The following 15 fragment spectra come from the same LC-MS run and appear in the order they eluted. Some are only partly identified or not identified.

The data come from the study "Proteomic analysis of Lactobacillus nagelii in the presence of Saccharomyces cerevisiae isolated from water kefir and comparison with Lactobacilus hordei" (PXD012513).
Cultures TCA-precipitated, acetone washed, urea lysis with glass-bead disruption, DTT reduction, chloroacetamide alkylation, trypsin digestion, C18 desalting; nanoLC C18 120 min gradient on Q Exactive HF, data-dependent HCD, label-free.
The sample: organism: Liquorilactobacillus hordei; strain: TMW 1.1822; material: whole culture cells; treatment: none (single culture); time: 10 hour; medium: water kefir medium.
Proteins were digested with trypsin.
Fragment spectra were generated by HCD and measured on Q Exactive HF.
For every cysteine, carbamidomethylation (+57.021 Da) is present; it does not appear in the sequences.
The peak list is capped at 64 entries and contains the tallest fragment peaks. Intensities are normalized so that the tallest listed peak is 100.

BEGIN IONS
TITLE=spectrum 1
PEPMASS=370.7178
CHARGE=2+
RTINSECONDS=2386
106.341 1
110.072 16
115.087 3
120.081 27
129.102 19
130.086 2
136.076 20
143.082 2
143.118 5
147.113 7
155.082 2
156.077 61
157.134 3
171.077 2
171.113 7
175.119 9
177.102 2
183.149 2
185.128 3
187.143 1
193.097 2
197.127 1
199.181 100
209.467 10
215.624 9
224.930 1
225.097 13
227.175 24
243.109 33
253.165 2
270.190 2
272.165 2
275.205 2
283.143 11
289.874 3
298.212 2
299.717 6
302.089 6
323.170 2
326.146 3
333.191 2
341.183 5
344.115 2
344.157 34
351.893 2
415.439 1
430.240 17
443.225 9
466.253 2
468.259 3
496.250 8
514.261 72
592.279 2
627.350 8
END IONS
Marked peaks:
156.077	y1 +H
243.109	y2 +S
344.157	y3 +T
443.225	y4 +V
514.261	y5 +A
627.350	y6 +I
227.175	b2 +LI
298.212	b3 +A
225.097	y2-H2O
326.146	y3-H2O
496.250	y5-H2O
199.181	a2
143.118	internal AV-CO
157.134	internal IA-CO
171.113	internal AV
185.128	internal IA
110.072	immonium H
Top candidate: LIAVTSH
Assignment confidence: 99%
Formula: C33H57N9O10
Bonds covered: 6 of 6
Source protein: protein-N(pi)-phosphohistidine--sucrose phosphotransferase (BSQ49_00775, A0A3Q8CWW0)
Species: Liquorilactobacillus hordei

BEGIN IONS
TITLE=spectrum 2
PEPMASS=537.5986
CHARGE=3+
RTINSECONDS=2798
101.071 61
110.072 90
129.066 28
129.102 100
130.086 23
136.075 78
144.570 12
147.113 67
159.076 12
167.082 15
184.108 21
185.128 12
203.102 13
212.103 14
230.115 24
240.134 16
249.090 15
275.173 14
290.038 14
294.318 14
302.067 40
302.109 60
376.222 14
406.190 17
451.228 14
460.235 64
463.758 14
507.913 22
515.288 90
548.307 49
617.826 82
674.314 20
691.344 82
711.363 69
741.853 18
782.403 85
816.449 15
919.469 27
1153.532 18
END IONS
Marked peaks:
147.113	y1 +K
275.173	y2 +Q
376.222	y3 +T
548.307	y5 +TA
711.363	y6 +Y
782.403	y7 +A
919.469	y8 +H
460.235	y8++
617.826	y11++ +TTI
691.344	y12++ +M(ox)
741.853	y13++ +T
129.066	b2 +AG
230.115	b3 +T
129.102	y1-H2O
130.086	y1-NH3
451.228	y8-H2O++
212.103	b3-H2O
674.314	b7-H2O
406.190	b8-H2O++
101.071	a2
159.076	internal GT
203.102	internal TT
249.090	internal TM(ox)
110.072	immonium H
136.075	immonium Y
Top candidate: AGTM(ox)TTIHAYTATQK
Assignment confidence: 99%
Formula: C68H111N19O24S
Bonds covered: 10 of 14

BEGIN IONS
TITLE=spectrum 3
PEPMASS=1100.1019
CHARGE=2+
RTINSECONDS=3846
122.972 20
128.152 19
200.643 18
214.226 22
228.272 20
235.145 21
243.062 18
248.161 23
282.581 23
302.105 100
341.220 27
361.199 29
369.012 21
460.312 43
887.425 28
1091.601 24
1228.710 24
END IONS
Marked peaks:
248.161	y2 +TK
460.312	y4 +LV
1228.710	y12
341.220	b4
1091.601	precursor-NH3++
Top candidate: AVVASSAAEANKNAVEGGILVTK
Assignment confidence: 60%
Could also be: anything else [40%]

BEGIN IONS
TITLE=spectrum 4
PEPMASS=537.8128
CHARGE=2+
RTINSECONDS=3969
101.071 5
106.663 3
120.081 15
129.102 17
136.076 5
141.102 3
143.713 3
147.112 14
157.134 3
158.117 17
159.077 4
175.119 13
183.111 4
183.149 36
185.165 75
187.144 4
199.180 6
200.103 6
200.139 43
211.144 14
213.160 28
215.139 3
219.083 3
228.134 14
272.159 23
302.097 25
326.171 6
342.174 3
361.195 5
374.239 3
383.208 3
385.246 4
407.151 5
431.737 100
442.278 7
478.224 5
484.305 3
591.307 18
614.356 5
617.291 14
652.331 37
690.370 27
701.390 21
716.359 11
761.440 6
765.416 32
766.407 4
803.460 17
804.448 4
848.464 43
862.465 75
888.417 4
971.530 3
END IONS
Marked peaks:
175.119	y1 +R
478.224	y4 +TSD
591.307	y5 +I
690.370	y6 +V
803.460	y7 +I
159.077	b2 +TG
272.159	b3 +I
385.246	b4 +I
484.305	b5 +V
Top candidate: TGIIVITSDR
Assignment confidence: 90%
Could also be: IVPLDYQVK [5%]
Formula: C46H83N13O16
Bonds covered: 6 of 9
Source protein: ATP synthase gamma chain (atpG, A0A3S6QPK7)
Species: Liquorilactobacillus hordei

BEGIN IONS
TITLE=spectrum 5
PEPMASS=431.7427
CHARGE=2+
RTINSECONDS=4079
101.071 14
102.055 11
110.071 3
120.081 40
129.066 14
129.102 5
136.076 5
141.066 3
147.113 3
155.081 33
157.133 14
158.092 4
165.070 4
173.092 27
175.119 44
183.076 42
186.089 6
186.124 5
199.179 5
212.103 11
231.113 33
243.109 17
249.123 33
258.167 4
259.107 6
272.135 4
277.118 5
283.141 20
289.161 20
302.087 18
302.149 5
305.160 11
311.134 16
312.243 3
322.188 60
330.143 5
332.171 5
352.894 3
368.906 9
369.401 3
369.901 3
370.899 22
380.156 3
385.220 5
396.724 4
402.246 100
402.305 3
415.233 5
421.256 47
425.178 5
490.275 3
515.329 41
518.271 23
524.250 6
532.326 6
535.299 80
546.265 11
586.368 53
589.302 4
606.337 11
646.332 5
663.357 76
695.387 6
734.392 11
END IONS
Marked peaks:
175.119	y1 +R
289.161	y2 +N
402.246	y3 +L
515.329	y4 +I
258.167	y4++
586.368	y5 +A
277.118	b2 +EF
158.092	y1-NH3
272.135	y2-NH3
385.220	y3-NH3
259.107	b2-H2O
330.143	b3-H2O
102.055	a1
249.123	a2
120.081	immonium F
Top candidate: EFAILNR
Assignment confidence: 99%
Formula: C39H63N11O11
Bonds covered: 5 of 6
Source protein: Uncharacterized protein (BSQ49_06360, A0A3S6QUG3)
Species: Liquorilactobacillus hordei

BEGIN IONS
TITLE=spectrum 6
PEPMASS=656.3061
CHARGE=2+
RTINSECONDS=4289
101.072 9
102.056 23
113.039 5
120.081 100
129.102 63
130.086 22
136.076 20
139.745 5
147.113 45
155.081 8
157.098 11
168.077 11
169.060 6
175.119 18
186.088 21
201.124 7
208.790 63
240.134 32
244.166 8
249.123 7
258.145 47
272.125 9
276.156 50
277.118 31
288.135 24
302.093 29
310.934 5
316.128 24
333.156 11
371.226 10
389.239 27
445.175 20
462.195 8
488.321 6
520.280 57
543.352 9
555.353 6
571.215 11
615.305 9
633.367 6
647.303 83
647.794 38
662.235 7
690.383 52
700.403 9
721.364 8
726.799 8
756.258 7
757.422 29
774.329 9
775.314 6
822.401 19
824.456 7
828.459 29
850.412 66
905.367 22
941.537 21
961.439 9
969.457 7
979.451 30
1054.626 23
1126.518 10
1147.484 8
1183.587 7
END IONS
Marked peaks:
147.113	y1 +K
276.156	y2 +E
389.239	y3 +I
520.280	y4 +M
633.367	y5 +I
690.383	y6 +G
850.412	y7 +C
979.451	y8 +E
1126.518	y9 +F
186.088	b2 +QG
333.156	b3 +F
462.195	b4 +E
129.102	y1-H2O
130.086	y1-NH3
258.145	y2-H2O
371.226	y3-H2O
961.439	y8-H2O
168.077	b2-H2O
169.060	b2-NH3
316.128	b3-NH3
445.175	b4-NH3
662.235	b6-NH3
774.329	b7-H2O
775.314	b7-NH3
905.367	b8-H2O
1147.484	b10-H2O
101.072	a1
647.303	precursor-H2O++
647.794	precursor-NH3++
249.123	internal FE-CO
277.118	internal FE
102.056	immonium E
120.081	immonium F
Top candidate: QGFECGIMIEK
Assignment confidence: 99%
Formula: C56H90N14O18S2
Bonds covered: 9 of 10
Source protein: Translation initiation factor IF-2 (infB, A0A3S6QUA8)
Species: Liquorilactobacillus hordei
Further peaks fit a co-eluting peptide: KEILAGPDLLSR (2+), giving y1 175.119, y4 488.321, b5 555.353, y6 700.403, y7 757.422, y8 828.459, y9 941.537, y10 1054.626

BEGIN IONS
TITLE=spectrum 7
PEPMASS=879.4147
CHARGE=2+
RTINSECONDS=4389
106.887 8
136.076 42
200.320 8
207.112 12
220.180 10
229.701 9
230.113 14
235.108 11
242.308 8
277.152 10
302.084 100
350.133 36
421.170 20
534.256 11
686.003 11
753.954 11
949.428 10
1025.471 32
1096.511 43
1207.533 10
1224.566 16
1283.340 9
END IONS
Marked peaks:
1025.471	y8
1096.511	y9 +A
1224.566	y10 +Q
235.108	b2 +YA
350.133	b3 +D
421.170	b4 +A
534.256	b5 +L
277.152	y2-NH3
1207.533	y10-NH3
207.112	a2
230.113	internal QT
136.076	immonium Y
Top candidate: YADALQACDNIQTFK
Assignment confidence: 90%
Formula: C76H116N20O26S
Bonds covered: 6 of 14
Source protein: Glutamine synthetase (BSQ49_07685, A0A3Q8CEV0)
Species: Liquorilactobacillus hordei

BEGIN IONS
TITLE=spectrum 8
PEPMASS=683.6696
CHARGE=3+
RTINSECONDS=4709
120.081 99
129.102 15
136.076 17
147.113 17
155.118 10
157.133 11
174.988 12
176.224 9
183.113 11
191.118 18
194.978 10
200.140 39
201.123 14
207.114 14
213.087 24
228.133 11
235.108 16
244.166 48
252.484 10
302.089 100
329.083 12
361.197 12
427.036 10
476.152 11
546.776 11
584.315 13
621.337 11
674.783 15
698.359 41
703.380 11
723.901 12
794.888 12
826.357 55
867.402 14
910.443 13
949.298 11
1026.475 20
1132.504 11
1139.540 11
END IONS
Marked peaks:
147.113	y1 +K
826.357	y7
1026.475	y9 +SL
1139.540	y10 +I
584.315	b5
698.359	b6 +N
910.443	b8 +PD
129.102	y1-H2O
546.776	b10-H2O++
120.081	immonium F
136.076	immonium Y
Top candidate: YHAIVNPDISLNEDSFSK
Assignment confidence: 90%
Formula: C91H137N23O31
Bonds covered: 6 of 17
Source protein: Glycosyl transferase family 2 (BSQ49_04345, A0A3S6QX95)
Species: Liquorilactobacillus hordei

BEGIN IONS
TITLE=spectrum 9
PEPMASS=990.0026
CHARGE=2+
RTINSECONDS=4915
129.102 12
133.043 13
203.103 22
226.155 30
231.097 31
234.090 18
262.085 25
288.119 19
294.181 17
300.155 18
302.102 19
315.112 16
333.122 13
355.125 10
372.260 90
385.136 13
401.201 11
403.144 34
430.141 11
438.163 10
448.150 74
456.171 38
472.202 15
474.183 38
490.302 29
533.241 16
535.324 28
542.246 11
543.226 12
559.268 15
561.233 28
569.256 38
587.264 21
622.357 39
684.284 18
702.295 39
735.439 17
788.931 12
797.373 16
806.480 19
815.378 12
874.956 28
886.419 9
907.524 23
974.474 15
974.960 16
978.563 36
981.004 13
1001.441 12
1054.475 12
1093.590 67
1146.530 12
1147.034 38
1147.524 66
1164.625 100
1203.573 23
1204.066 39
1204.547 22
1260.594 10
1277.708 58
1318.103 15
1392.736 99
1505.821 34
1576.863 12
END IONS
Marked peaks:
372.260	y3 +PKK
535.324	y4 +Y
622.357	y5 +S
735.439	y6 +L
806.480	y7 +A
907.524	y8 +T
978.563	y9 +A
1093.590	y10 +D
1164.625	y11 +A
1277.708	y12 +L
1392.736	y13 +D
1505.821	y14 +L
1576.863	y15 +A
788.931	y15++
874.956	y17++ +GD
231.097	b2 +TE
288.119	b3 +G
403.144	b4 +D
474.183	b5 +A
587.264	b6 +L
702.295	b7 +D
815.378	b8 +L
886.419	b9 +A
1001.441	b10 +D
129.102	y1-H2O
385.136	b4-H2O
456.171	b5-H2O
569.256	b6-H2O
684.284	b7-H2O
797.373	b8-H2O
1054.475	b11-H2O
203.103	a2
559.268	a6
981.004	precursor-H2O++
226.155	internal PK
300.155	internal DAL
Top candidate: TEGDALDLADATALSYPKK
Assignment confidence: 99%
Formula: C86H139N21O32
Bonds covered: 15 of 18

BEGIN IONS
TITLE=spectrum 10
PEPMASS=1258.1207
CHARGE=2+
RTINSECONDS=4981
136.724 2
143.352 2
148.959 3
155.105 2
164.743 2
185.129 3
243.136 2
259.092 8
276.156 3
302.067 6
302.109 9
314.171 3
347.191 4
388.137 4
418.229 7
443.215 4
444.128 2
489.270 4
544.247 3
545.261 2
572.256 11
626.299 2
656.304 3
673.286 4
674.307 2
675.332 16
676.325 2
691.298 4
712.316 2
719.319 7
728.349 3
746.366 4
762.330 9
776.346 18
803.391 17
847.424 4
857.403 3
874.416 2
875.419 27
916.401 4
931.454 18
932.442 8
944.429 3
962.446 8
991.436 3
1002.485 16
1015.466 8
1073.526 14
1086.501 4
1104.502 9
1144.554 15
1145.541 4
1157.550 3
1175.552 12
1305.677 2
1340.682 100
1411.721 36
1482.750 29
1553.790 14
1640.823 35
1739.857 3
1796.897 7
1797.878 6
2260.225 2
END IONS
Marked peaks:
276.156	y2 +EK
347.191	y3 +A
418.229	y4 +A
489.270	y5 +A
675.332	y7 +GE
746.366	y8 +A
803.391	y9 +G
874.416	y10 +A
931.454	y11 +G
1002.485	y12 +A
1073.526	y13 +A
1144.554	y14 +A
1340.682	y16 +PV
1411.721	y17 +A
1482.750	y18 +A
1553.790	y19 +A
1640.823	y20 +S
1796.897	y22 +GV
185.129	b2 +AI
314.171	b3 +E
443.215	b4 +E
572.256	b5 +E
719.319	b6 +F
776.346	b7 +G
875.419	b8 +V
962.446	b9 +S
1104.502	b11 +AA
1175.552	b12 +A
728.349	y8-H2O
857.403	b8-H2O
944.429	b9-H2O
1015.466	b10-H2O
1086.501	b11-H2O
1157.550	b12-H2O
847.424	a8
243.136	internal IE
259.092	internal EE
388.137	internal EEE
Top candidate: AIEEEFGVSAAAPVAAAGAGAGEAAAEK
Assignment confidence: 99%
Formula: C108H171N29O40
Bonds covered: 23 of 27
Source protein: Large ribosomal subunit protein bL12 (rplL, A0A3Q8CBH1)
Species: Liquorilactobacillus hordei

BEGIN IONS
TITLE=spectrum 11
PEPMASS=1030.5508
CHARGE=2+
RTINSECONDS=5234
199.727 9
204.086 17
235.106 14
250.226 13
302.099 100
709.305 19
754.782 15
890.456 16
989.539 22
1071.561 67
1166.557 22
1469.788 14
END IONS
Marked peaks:
1071.561	y10
1469.788	y14
235.106	b2 +SF
890.456	b8
Top candidate: SFIDKGELVPDEVTNGIVK
Assignment confidence: 60%
Could also be: anything else [40%]

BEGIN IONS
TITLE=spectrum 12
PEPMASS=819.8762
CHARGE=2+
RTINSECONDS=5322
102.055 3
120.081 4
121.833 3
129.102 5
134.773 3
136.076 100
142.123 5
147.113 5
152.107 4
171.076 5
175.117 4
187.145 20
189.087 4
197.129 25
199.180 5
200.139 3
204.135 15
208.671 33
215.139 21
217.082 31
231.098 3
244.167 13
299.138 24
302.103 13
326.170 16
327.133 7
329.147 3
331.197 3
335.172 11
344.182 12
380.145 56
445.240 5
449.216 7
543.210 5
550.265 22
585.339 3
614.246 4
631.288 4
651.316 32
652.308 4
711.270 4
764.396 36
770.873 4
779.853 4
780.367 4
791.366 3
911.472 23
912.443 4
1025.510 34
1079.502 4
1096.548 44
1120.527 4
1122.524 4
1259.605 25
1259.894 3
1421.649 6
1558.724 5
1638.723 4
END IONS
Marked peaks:
147.113	y1 +K
204.135	y2 +G
335.172	y3 +M
449.216	y4 +N
550.265	y5 +T
651.316	y6 +T
764.396	y7 +L
911.472	y8 +F
1025.510	y9 +N
1096.548	y10 +A
1259.605	y11 +Y
217.082	b2 +TD
380.145	b3 +Y
543.210	b4 +Y
614.246	b5 +A
129.102	y1-H2O
189.087	a2
187.145	internal LT-CO
197.129	internal LT-H2O
215.139	internal LT
299.138	internal YY-CO
327.133	internal YY
120.081	immonium F
136.076	immonium Y
Top candidate: TDYYANFLTTNMGK
Assignment confidence: 99%
Formula: C73H107N17O24S
Bonds covered: 12 of 13
Source protein: Succinate-semialdehyde dehydrogenase (BSQ49_09755, A0A3Q8CAE4)
Species: Liquorilactobacillus hordei

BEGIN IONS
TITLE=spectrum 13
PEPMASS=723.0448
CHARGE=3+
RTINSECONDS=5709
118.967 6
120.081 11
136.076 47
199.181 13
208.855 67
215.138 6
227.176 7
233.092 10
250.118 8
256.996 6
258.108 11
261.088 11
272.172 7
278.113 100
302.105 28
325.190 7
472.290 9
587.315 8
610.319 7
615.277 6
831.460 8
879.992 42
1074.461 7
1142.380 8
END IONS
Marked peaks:
272.172	y2 +PR
472.290	y4 +TV
587.315	y5 +D
831.460	y15++
879.992	y16++ +P
278.113	b2 +YN
261.088	b2-NH3
250.118	a2
199.181	internal LL-CO
215.138	internal LT
227.176	internal LL
136.076	immonium Y
Top candidate: YNMPSAYALLLTNKDTVPR
Assignment confidence: 90%
Formula: C97H155N25O29S
Bonds covered: 6 of 18
Source protein: dextransucrase (BSQ49_11535, A0A3S6QRM1)
Species: Liquorilactobacillus hordei

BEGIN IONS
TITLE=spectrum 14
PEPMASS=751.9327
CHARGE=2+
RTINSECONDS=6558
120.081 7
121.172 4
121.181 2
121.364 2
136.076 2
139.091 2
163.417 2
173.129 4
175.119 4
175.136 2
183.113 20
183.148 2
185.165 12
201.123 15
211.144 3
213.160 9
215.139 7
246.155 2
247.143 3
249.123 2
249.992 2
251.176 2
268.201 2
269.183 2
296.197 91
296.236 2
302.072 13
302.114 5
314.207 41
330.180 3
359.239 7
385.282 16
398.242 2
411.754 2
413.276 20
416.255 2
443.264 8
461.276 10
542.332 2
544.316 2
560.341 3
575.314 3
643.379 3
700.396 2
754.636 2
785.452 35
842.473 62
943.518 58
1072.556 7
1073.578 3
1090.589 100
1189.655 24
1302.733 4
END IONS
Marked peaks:
175.119	y1 +R
246.155	y2 +A
359.239	y3 +L
575.314	y5 +TD
785.452	y7 +PL
842.473	y8 +G
943.518	y9 +T
1090.589	y10 +F
1189.655	y11 +V
1302.733	y12 +L
201.123	b2 +VT
314.207	b3 +L
413.276	b4 +V
560.341	b5 +F
183.113	b2-H2O
296.197	b3-H2O
542.332	b5-H2O
643.379	b6-H2O
700.396	b7-H2O
173.129	a2
385.282	a4
183.148	internal PL-CO
185.165	internal LV-CO
211.144	internal PL
213.160	internal LV
215.139	internal TL
247.143	internal VF
249.123	internal FT
461.276	internal TLVF
120.081	immonium F
Top candidate: VTLVFTGPLTDLAR
Assignment confidence: 99%
Formula: C69H115N17O20
Bonds covered: 10 of 13
Source protein: ABC transporter substrate-binding protein (BSQ49_11385, A0A3S6QRP2)
Species: Liquorilactobacillus hordei

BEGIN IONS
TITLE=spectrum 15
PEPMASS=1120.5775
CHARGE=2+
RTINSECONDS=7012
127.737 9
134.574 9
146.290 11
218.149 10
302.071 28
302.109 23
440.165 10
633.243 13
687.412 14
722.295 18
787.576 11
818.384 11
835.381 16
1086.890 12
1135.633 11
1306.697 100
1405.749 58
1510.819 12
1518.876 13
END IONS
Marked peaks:
218.149	y2 +AK
687.412	y6
1135.633	y10
1306.697	y12 +GN
1405.749	y13 +V
722.295	b7
835.381	b8 +L
633.243	b6-H2O
Top candidate: ASFTEDALVGNFSTIQEVIAK
Assignment confidence: 90%
Formula: C100H158N24O34
Bonds covered: 6 of 20
Source protein: Large ribosomal subunit protein uL1 (rplA, A0A3S6QSG1)
Species: Liquorilactobacillus hordei